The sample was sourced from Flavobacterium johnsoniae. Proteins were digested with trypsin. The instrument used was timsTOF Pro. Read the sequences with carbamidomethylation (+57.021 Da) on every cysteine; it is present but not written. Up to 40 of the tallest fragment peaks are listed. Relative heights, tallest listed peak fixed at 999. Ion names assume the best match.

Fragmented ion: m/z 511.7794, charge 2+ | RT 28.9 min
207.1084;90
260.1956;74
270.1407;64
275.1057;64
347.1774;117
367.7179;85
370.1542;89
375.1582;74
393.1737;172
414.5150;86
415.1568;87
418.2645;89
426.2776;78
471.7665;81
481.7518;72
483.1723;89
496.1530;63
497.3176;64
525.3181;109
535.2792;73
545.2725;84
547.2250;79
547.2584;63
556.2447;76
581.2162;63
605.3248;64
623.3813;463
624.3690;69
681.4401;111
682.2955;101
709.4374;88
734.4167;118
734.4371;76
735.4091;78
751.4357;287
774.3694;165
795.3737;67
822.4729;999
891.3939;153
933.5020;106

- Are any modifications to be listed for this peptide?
  No, none.

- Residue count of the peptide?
  Residue count: 9.

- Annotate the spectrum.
  y2 at 260.1956; QYT internal at 393.1737; y5 at 623.3813; y6-NH3 at 734.4167; y6 at 751.4357; y7 at 822.4729; y8-H2O at 933.5020

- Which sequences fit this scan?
  AEAQYTVLK
Reliability: near certain